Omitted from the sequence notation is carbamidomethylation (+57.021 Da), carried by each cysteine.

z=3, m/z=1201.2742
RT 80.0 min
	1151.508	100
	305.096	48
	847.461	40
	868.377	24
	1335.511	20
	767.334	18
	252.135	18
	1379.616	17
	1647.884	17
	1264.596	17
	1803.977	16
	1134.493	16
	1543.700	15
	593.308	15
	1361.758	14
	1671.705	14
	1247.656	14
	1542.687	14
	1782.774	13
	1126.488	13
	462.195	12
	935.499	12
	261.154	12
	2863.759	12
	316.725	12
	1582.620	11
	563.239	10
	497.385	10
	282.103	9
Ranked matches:
#1 TAYELLRPFGVISSIGVQGAYDLPWTGNDGYNK [good]
Calculated monoisotopic mass: 3600.7889 Da
Matched intensity: 57%
Bond coverage: 11 of 32
From protein: S-(Hydroxymethyl)glutathione dehydrogenase (SMACR_00118, A0A8S8ZQR7)
Protein's organism: Sordaria macrospora
Residues the ladder does not order: T1-R7, P8-V11, I12-I15, G16-V17, Q18-A20, P24-W25, G27-Y31, N32-K33
Marked peaks: y2 (261.15) | y7 (767.33) | b7 (847.46) | y8 (868.38) | y10-NH3 (1134.49) | y10 (1151.51) | b11 (1247.66) | y11 (1264.60) | y12 (1379.62) | y13 (1542.69) | y13 isotope (1543.70) | b15 (1647.88) | b17 (1803.98)

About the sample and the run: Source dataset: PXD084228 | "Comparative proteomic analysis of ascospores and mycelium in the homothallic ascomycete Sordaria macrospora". The origin of the sample is Sordaria macrospora. Sample details: genotype: wild type; medium: SWG medium. The proteins underwent trypsin digestion. Recorded with HCD fragmentation (instrument: Q Exactive HF).